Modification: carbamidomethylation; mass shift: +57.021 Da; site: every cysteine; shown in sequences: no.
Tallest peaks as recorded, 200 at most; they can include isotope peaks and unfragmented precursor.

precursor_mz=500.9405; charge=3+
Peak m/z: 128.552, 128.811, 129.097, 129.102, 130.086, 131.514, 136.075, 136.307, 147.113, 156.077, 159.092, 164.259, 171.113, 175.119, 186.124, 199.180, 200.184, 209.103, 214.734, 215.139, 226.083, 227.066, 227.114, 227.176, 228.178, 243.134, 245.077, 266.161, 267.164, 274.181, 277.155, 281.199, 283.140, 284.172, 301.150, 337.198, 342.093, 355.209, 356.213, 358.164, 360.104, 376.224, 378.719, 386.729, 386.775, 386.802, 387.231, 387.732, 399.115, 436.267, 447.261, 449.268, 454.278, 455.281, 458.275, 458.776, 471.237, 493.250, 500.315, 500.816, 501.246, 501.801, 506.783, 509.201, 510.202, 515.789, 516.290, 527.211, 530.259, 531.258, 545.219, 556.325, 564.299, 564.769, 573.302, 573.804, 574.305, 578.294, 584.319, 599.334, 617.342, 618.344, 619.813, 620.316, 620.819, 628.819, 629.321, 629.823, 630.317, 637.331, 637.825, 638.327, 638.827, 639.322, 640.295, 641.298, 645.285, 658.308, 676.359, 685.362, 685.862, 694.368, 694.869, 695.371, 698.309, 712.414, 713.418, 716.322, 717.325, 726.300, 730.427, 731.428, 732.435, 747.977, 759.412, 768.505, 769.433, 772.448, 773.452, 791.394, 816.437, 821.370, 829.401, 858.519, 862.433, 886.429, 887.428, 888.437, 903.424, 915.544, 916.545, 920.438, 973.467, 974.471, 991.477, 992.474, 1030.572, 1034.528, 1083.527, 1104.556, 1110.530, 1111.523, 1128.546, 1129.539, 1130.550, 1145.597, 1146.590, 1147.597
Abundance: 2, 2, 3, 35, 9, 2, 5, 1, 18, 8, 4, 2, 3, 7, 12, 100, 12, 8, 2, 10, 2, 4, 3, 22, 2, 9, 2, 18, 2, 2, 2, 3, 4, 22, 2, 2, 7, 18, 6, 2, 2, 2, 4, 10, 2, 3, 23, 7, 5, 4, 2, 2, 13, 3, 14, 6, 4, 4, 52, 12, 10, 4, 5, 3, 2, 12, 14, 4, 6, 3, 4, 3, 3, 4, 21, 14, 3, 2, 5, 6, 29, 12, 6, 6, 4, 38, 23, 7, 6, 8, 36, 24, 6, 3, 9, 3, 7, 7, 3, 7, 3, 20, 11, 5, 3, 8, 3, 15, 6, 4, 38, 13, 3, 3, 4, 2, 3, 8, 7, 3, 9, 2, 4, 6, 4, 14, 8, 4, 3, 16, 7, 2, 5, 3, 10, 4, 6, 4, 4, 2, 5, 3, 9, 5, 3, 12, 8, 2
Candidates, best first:
#1 IIEN(deam)DGKLYVAHK (confidence 0.99)
Molecular formula: C68H109N17O21; Calculated mass: 1499.7984 Da; Mass error: +0.8 ppm; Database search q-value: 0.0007; Protein match: Hypothetical lipoprotein (Fjoh_0092, A5FNU6); Location: 171-183; Neutral mass: 1499.800 Da; Order not fixed by the main ion series: none
Explained peaks:
147.113  y1
284.172  y2
355.209  y3
454.278  y4
617.342  y5
730.427  y6
858.519  y7
915.544  y8
458.275  y8++
1030.572  y9
515.789  y9++
1145.597  y10
573.302  y10++
637.825  y11++
694.368  y12++
227.176  b2
129.102  y1-H2O
130.086  y1-NH3
266.161  y2-H2O
337.198  y3-H2O
436.267  y4-H2O
506.783  y9-H2O++
564.299  y10-H2O++
628.819  y11-H2O++
685.362  y12-H2O++
199.180  a2
171.113  int. VA
186.124  int. GK
209.103  int. AH
215.139  int. IE-CO
227.066  int. EN(deam)-H2O
243.134  int. IE
245.077  int. EN(deam)
277.155  int. LY
301.150  int. DGK
342.093  int. EN(deam)D-H2O
358.164  int. IEN(deam)
360.104  int. EN(deam)D
376.224  int. LYV
447.261  int. LYVA
471.237  int. YVAH
136.075  immonium Y
200.184  a2 isotope
228.178  b2 isotope
267.164  y2-H2O isotope
356.213  y3 isotope
455.281  y4 isotope
458.776  y8++ isotope
516.290  y9++ isotope
573.804  y10++ isotope
574.305  y10++ 2nd isotope
618.344  y5 isotope
629.321  y11-H2O++ isotope
629.823  y11-H2O++ 2nd isotope
638.327  y11++ isotope
638.827  y11++ 2nd isotope
639.322  y11++ 3rd isotope
685.862  y12-H2O++ isotope
694.869  y12++ isotope
695.371  y12++ 2nd isotope
731.428  y6 isotope
732.435  y6 2nd isotope
916.545  y8 isotope

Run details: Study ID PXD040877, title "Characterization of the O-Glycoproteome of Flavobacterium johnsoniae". The sample is from Flavobacterium johnsoniae UW101. The sample: strain: UW101; extract: SDS-PAGE gel bands, trypsin digest. Protease for the digest: trypsin. Acquisition instrument: Orbitrap Fusion Lumos.